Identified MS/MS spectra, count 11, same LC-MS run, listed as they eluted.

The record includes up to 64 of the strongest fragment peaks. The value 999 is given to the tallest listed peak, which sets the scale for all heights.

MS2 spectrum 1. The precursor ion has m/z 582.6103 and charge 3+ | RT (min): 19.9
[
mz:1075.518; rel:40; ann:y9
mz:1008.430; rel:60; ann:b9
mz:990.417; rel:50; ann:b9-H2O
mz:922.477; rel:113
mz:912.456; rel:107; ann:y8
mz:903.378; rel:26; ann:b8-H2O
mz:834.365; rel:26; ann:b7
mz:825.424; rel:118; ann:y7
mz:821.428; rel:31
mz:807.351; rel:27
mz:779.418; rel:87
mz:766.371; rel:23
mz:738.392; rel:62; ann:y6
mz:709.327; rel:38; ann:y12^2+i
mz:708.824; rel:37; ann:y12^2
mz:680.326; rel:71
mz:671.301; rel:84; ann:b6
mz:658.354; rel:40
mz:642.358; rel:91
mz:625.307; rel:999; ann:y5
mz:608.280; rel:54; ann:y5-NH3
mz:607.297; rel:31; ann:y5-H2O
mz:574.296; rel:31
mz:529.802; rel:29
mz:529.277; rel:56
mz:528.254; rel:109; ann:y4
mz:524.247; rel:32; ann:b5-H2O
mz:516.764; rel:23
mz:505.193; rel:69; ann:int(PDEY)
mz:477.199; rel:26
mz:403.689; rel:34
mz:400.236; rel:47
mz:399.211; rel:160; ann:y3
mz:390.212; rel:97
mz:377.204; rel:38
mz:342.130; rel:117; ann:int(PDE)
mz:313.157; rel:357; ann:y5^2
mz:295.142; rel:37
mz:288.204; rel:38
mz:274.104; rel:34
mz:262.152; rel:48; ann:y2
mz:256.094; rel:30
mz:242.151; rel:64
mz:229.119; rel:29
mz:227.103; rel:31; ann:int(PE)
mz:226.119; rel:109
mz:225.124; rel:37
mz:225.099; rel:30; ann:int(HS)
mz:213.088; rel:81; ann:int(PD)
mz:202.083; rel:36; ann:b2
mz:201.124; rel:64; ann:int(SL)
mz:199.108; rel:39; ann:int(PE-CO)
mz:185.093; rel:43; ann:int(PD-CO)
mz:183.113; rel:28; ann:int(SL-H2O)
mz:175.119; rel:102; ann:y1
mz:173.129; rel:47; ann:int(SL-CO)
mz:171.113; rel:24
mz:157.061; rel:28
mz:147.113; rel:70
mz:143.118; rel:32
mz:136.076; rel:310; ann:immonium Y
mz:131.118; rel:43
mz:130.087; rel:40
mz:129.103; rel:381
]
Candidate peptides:
1. SNKPDEYSSLPEHSR | very strong
Formula: C73H112N22O28; Bonds covered: 11 of 14; Order not fixed by the main ion series: S1-N2, P4-E6

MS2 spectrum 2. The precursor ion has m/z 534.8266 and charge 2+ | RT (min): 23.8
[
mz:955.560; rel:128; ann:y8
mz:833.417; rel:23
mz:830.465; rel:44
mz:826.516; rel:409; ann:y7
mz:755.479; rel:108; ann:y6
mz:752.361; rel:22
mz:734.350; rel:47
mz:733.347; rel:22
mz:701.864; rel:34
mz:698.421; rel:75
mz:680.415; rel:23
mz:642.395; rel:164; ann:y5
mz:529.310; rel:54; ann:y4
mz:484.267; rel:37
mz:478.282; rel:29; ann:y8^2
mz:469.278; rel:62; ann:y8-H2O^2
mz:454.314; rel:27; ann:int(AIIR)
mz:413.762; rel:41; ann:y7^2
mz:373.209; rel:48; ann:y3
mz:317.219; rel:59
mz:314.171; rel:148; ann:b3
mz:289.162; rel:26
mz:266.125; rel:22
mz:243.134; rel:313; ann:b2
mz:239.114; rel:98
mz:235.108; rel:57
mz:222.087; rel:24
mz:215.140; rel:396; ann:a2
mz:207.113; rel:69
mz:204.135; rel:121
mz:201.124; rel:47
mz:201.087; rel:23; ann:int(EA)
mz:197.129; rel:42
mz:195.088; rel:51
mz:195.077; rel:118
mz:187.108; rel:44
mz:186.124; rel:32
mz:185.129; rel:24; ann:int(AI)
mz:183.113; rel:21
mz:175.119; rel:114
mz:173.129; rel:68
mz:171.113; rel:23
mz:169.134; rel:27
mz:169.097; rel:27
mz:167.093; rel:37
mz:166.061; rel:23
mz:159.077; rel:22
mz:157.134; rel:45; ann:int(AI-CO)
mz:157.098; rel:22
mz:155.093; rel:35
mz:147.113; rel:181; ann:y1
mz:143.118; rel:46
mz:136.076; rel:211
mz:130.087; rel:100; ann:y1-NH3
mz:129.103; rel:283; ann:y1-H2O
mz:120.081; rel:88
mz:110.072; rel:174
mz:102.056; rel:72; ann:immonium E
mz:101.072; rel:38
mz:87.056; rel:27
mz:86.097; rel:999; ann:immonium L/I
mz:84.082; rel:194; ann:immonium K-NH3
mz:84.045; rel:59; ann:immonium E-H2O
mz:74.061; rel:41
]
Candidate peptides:
1. IEAIIRPEK | very strong
Formula: C48H85N13O14; Bonds covered: 7 of 8; Order not fixed by the main ion series: P7-E8

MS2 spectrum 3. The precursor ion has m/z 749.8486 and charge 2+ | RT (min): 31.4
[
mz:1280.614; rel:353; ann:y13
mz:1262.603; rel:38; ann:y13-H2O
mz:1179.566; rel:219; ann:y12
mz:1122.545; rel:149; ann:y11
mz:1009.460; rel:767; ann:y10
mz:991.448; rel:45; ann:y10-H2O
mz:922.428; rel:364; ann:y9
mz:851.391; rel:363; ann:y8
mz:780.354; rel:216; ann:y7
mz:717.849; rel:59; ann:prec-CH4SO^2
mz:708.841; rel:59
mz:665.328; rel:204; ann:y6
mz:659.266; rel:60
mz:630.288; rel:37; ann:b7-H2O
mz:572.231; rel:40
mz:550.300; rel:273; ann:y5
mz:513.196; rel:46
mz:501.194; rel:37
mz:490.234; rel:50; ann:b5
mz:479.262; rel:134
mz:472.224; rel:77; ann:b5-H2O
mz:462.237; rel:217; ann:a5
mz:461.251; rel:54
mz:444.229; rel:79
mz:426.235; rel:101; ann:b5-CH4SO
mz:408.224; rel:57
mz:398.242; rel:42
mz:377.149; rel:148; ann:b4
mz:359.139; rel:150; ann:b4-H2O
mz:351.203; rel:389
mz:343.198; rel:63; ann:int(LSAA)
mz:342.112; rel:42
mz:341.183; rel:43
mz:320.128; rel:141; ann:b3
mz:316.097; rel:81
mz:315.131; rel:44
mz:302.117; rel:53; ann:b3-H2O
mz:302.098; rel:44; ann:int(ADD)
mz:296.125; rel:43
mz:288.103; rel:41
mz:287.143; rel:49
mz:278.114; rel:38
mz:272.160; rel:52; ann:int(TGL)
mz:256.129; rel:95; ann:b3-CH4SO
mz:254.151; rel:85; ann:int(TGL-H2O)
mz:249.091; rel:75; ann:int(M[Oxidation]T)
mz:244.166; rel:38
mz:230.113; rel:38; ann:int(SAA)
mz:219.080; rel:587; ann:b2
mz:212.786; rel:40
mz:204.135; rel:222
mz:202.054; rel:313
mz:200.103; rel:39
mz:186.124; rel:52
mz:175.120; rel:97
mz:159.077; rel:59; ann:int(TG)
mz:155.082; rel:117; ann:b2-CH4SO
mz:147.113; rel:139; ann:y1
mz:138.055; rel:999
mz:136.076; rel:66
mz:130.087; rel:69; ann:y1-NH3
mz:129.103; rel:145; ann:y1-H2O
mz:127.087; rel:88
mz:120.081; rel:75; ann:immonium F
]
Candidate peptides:
1. AM[Oxidation]TGLSAADDGQFAK | very strong
Formula: C62H99N17O24S; Bonds covered: 10 of 14; Order not fixed by the main ion series: A1-M2, G11-A14

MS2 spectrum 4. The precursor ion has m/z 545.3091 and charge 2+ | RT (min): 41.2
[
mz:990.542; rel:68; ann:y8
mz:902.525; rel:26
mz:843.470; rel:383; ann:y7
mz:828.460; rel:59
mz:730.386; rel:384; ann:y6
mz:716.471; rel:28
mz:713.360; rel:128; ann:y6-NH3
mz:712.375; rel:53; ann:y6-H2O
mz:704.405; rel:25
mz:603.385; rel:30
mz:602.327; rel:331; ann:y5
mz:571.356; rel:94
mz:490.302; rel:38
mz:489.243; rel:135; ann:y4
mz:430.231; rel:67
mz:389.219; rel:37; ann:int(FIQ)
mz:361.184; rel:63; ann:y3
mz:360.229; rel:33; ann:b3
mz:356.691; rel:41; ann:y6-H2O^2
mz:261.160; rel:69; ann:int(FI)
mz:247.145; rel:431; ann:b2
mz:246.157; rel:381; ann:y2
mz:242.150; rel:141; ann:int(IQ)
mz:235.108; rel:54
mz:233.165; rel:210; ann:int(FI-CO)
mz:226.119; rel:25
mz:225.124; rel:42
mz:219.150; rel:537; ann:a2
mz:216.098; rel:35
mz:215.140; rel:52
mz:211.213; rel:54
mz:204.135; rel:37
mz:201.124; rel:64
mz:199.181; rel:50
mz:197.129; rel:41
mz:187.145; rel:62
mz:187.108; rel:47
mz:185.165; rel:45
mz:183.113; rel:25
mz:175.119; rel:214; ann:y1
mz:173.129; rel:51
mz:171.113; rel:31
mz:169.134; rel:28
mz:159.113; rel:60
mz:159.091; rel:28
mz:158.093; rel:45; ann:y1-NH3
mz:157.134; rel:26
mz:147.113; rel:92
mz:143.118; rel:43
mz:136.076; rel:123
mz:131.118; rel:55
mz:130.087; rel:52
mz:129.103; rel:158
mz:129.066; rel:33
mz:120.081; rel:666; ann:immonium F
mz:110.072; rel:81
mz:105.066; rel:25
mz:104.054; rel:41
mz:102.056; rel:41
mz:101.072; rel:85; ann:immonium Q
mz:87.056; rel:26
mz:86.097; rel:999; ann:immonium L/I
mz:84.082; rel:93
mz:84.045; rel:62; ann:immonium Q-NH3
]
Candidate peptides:
1. VFIQLQDAR | very strong
Formula: C49H80N14O14; Bonds covered: 8 of 8; Order not fixed by the main ion series: none

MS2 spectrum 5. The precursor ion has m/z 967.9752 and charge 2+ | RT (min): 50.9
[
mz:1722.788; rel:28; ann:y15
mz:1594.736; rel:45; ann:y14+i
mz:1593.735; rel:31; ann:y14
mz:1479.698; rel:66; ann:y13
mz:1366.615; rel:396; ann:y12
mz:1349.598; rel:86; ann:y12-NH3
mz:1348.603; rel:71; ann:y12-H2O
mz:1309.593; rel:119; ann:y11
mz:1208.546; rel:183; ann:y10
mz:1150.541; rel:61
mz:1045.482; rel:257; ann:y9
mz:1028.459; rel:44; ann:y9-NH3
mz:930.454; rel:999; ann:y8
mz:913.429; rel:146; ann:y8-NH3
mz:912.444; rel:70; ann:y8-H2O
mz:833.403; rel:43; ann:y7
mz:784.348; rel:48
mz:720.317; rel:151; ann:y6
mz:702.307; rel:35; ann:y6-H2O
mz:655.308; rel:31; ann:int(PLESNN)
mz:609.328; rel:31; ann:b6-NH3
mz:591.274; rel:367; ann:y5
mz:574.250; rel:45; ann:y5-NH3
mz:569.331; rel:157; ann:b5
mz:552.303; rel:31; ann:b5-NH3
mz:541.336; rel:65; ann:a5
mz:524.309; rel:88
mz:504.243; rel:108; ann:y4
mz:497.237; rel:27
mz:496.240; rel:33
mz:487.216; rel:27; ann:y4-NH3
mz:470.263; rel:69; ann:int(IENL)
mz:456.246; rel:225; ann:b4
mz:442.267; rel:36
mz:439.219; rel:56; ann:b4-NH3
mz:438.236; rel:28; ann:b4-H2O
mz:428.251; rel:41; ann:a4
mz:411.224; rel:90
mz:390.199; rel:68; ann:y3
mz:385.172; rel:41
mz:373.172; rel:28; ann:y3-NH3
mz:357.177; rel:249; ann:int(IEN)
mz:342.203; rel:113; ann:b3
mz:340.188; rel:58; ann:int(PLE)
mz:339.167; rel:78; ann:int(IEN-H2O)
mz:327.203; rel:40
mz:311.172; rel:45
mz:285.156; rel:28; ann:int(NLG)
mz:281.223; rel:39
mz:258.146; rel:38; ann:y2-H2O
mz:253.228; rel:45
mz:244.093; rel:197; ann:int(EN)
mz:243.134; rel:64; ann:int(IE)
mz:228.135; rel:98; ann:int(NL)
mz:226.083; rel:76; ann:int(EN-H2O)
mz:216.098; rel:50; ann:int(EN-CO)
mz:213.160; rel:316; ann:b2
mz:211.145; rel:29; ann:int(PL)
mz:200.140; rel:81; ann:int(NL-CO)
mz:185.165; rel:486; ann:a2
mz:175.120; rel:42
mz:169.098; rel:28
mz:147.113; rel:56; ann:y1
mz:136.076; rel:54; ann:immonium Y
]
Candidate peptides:
1. VIENLGTYDPLESNNEK | very strong
Formula: C83H131N21O32; Bonds covered: 14 of 16; Order not fixed by the main ion series: V1-I2, N15-E16

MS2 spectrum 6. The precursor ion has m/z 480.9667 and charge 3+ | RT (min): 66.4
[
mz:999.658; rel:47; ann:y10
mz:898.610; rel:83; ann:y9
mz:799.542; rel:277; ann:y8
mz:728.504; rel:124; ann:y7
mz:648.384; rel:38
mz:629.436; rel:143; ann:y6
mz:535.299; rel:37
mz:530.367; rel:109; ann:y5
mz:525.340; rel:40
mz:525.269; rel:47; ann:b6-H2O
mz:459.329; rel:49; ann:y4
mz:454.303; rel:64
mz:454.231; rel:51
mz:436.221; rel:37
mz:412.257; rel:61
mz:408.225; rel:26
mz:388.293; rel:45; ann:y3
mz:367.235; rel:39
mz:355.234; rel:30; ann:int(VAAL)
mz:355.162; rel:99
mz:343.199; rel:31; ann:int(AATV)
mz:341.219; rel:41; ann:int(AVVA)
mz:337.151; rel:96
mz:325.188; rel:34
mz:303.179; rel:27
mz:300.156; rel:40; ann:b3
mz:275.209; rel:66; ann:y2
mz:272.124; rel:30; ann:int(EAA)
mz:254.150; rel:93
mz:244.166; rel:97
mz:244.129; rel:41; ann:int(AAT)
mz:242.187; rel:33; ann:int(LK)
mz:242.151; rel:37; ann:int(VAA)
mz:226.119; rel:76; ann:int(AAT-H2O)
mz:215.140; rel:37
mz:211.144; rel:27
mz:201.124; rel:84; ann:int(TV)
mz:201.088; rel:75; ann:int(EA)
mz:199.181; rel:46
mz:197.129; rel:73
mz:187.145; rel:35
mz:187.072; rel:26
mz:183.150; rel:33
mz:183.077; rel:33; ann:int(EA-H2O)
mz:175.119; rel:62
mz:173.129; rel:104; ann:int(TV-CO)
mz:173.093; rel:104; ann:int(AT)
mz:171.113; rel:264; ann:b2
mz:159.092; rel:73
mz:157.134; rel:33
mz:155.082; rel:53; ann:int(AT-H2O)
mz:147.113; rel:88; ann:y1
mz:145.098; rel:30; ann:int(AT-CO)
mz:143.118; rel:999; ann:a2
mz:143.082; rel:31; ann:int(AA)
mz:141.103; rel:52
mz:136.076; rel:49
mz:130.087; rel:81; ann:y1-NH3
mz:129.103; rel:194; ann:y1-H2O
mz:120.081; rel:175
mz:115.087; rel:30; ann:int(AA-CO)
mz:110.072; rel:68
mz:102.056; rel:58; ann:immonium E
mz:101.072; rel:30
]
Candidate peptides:
1. GIEAATVAVVAALKK | very strong
Formula: C65H117N17O19; Bonds covered: 12 of 14; Order not fixed by the main ion series: G1-I2

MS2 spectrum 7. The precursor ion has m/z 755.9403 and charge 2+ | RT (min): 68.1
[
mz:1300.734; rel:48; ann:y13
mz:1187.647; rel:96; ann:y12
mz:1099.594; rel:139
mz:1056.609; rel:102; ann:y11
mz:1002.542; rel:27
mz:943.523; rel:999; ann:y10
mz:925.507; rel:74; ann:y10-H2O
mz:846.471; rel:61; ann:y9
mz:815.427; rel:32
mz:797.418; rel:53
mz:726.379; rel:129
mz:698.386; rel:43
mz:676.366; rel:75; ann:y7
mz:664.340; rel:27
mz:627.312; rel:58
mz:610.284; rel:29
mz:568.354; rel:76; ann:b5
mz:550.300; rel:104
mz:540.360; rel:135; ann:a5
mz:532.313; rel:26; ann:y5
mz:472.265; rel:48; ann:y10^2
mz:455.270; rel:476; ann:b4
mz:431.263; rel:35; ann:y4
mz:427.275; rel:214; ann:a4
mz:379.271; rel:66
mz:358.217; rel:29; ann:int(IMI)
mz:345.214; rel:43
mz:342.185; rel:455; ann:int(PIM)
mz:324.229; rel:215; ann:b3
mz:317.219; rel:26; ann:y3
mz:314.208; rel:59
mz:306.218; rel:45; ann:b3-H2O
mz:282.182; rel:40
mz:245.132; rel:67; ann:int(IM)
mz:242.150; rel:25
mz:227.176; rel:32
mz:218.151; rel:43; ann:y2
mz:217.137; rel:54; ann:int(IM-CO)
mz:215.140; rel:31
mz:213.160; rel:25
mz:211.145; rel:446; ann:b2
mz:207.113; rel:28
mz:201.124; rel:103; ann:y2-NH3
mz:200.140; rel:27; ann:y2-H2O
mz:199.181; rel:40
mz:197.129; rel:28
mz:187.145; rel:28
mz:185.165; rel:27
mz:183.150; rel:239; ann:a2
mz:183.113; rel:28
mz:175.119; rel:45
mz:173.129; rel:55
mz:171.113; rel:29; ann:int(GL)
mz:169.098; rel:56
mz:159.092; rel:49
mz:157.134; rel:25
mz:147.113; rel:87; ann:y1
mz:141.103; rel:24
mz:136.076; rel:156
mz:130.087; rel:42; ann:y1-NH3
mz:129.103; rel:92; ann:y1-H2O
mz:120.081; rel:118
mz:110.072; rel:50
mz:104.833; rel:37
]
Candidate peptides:
1. LPIMIPGLGSTNVAK | very strong
Formula: C68H119N17O19S; Bonds covered: 11 of 14; Order not fixed by the main ion series: L1-P2, G7-L8, G9-S10

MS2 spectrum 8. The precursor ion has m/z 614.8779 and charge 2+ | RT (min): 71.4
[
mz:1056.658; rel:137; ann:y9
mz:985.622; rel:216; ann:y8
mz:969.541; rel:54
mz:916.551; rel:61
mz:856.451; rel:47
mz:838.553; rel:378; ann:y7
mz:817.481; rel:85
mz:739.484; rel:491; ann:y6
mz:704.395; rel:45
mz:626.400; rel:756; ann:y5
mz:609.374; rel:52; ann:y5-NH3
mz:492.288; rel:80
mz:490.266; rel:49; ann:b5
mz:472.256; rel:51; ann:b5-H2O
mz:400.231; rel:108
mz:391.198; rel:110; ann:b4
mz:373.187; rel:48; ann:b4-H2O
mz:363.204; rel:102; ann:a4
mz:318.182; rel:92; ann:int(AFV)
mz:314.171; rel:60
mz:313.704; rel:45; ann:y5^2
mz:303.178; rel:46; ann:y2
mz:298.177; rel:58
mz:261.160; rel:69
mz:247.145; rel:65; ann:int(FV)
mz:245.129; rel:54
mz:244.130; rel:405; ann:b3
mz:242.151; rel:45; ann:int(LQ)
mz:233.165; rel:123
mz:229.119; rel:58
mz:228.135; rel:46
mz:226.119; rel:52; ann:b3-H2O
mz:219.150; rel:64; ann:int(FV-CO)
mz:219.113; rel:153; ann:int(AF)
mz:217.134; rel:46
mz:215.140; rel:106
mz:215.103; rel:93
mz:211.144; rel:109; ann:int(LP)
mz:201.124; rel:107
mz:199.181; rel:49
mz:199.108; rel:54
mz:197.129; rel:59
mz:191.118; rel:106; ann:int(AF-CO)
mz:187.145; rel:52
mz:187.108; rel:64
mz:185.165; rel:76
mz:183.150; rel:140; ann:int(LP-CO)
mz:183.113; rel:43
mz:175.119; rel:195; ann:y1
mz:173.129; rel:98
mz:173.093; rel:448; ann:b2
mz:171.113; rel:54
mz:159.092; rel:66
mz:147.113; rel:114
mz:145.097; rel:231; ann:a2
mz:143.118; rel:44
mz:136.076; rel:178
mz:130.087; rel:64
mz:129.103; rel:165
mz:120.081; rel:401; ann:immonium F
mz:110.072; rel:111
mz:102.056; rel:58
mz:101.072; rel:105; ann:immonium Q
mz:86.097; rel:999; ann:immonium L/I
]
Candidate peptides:
1. TAAFVLPILQR | very strong
Formula: C58H97N15O14; Bonds covered: 7 of 10; Order not fixed by the main ion series: T1-A2, P7-L9
Probable second peptide in the scan: DVVVLLDSITR (2+, m/z 615.36): 215.103 = b2 | 314.171 = b3 | 704.395 = y6 | 817.481 = y7 | 916.551 = y8

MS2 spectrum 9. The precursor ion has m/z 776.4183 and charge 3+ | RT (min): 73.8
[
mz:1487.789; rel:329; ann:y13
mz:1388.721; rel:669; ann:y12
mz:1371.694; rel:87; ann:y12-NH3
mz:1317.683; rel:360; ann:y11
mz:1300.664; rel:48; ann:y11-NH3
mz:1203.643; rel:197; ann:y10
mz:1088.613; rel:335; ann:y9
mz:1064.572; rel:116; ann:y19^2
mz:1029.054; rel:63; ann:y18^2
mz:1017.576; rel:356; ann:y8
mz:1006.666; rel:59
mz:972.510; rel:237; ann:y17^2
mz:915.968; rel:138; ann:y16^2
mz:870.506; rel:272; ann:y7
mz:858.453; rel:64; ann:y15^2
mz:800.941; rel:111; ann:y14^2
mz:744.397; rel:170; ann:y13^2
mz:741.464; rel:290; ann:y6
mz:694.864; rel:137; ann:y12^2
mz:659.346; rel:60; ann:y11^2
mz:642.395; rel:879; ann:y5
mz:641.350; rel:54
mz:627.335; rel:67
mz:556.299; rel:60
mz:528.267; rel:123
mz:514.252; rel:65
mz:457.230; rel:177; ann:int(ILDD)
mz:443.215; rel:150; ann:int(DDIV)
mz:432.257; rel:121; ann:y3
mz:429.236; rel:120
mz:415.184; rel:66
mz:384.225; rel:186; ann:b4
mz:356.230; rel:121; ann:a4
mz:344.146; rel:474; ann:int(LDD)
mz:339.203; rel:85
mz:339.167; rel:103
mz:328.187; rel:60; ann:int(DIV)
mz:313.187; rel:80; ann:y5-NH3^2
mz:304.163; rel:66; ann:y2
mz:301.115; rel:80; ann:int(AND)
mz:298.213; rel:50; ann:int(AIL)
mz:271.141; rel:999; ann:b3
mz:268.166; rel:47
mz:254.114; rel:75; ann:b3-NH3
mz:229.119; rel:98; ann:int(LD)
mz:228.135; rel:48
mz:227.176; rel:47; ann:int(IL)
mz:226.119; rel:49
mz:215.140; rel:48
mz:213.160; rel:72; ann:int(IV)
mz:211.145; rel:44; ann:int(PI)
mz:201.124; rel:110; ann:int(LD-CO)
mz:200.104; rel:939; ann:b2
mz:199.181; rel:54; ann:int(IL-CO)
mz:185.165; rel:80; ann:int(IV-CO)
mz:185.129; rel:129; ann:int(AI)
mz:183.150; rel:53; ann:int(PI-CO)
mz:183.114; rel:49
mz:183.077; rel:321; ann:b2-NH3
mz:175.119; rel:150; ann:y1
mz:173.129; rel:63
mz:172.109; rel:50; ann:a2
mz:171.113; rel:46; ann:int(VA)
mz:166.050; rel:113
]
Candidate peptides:
1. AQAILDDIVANDAFEVPIKER | very strong
Formula: C103H167N27O34; Bonds covered: 18 of 20; Order not fixed by the main ion series: A1-Q2, P17-I18

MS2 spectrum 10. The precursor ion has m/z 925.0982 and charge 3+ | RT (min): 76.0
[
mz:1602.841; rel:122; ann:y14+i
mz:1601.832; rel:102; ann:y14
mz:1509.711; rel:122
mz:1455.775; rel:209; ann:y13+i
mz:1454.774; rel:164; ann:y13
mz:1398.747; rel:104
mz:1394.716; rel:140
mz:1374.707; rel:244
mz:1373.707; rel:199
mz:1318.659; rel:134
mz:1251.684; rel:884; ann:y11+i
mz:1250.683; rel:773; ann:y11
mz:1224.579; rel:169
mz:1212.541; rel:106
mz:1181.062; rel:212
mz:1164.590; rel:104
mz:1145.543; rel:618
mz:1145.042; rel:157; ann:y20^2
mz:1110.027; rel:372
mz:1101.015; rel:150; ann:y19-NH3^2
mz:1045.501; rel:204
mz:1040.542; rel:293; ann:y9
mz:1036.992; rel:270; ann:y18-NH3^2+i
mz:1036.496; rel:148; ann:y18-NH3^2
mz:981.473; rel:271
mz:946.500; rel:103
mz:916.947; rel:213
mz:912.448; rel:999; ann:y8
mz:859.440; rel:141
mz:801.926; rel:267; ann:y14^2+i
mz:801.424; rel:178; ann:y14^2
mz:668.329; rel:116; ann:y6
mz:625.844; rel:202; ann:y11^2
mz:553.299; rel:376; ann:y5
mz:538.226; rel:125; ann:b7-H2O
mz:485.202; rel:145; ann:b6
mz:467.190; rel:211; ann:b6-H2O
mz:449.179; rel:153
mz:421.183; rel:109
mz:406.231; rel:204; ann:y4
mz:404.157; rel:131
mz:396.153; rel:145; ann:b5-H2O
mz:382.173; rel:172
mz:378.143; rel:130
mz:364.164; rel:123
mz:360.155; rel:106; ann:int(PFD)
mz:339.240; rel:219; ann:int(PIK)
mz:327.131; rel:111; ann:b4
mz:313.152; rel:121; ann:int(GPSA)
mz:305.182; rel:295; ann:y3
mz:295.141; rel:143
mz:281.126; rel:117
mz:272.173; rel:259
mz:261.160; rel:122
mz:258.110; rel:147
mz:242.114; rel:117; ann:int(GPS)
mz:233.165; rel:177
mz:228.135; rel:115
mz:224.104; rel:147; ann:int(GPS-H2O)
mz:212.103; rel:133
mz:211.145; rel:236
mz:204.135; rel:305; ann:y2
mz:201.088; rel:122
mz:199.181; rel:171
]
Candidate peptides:
1. GDGPSAAEQEDDFGFPIKPFDFTTGK | strong
Formula: C125H177N29O43; Bonds covered: 12 of 25; Order not fixed by the main ion series: G1-P4, S5-A6, A7-D12, G14-F15, P16-I17, P19-F20, G25-K26

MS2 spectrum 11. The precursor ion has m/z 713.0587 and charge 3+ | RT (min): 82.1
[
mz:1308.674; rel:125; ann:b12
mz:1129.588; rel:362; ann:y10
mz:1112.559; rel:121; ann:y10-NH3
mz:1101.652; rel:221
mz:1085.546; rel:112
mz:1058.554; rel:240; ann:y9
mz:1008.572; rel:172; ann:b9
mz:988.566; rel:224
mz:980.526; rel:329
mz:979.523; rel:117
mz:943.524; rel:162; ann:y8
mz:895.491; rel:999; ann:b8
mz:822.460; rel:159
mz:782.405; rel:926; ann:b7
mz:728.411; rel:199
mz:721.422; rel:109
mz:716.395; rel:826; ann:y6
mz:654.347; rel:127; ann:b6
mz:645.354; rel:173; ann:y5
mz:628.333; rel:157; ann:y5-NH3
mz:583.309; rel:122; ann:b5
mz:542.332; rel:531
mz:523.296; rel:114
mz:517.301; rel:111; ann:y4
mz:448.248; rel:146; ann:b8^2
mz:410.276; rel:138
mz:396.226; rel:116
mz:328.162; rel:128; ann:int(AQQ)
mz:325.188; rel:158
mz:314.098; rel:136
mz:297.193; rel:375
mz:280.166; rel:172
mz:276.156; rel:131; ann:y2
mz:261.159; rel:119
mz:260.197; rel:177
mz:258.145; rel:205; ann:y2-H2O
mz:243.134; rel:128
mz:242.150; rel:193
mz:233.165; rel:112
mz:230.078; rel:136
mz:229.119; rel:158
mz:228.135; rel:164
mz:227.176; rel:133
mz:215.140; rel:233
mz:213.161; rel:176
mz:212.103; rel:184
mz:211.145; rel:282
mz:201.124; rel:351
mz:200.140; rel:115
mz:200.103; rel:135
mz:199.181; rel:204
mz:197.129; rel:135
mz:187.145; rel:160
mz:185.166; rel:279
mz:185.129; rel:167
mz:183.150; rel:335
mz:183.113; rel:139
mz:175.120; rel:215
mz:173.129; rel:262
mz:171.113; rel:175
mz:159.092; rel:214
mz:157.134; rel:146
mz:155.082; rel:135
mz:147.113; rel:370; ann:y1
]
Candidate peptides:
1. KPEIDAQLIADNIAQQLEK | very strong
Formula: C93H157N25O32; Bonds covered: 13 of 18; Order not fixed by the main ion series: K1-D5, Q16-L17

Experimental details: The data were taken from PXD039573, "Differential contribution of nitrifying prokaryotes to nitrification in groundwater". Experimental condition: material: groundwater filter biomass (0.2 µm); setting: karstic carbonate rock aquifer groundwater; extract: phenol-chloroform protein extract, in-gel tryptic digest. Digestion enzyme: trypsin. MS instrument: Q Exactive HF | fragmentation: HCD.